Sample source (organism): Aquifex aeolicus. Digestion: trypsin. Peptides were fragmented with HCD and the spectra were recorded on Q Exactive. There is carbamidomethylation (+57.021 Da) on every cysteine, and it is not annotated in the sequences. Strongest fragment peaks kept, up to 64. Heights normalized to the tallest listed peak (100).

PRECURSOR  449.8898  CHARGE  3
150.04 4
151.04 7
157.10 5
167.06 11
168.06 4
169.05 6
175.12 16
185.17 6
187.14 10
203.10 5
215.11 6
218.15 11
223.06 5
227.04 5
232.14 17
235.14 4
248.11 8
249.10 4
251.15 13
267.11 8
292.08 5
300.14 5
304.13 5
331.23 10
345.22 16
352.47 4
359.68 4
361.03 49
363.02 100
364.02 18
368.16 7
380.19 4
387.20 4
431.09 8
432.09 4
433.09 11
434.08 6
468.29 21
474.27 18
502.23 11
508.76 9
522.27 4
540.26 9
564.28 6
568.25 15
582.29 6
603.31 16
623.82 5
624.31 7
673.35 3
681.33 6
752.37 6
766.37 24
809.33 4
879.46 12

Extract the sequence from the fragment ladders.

From precursor m/z 449.8898 and charge 3+, the neutral mass comes to 1346.648 Da.

Reading from the C-terminal end, the y series starts at water plus a proton (19.018):
y1 175.12: +156.10 = R
y2 232.14: +57.02 = G
y3 345.22: +113.08 = L/I
y4 474.27: +129.05 = E
y5 603.31: +129.04 = E
y6 766.37: +163.06 = Y
y7 879.46: +113.09 = L/I
Going from the last y ion to the whole peptide (MH+): 468.19 = a gap (residues unknown)

b ladder as read from the N-terminus, with a proton (1.007) as the base:
b2 203.10: +202.09 = a gap that fits A + M, or T + T (order open)
b? 582.29: +379.19 = a gap (residues unknown)

From b 203.10, y 879.46 and the neutral mass: 266.10 = a gap that fits E + H (order open)

Result: [gap 202.09][gap 266.10]LYEELGR, incomplete where a mass is shown. Read L as L or I.

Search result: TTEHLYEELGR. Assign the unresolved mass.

202.09 Da is TT, whose residues add up to 202.095.
266.10 Da is EH, whose residues add up to 266.102.
Calculated mass 1346.647 Da; observed 1346.648 Da.

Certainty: 99%
Ions assigned: y1 175.12, y2 232.14, y3 345.22, y4 474.27, y5 603.31, y6 766.37, y7 879.46, y8^2 508.76, b2 203.10, b5 582.29, b8^2 502.23, y2-17 215.11, b5-18 564.28, int TEH 368.16, int EHL 380.19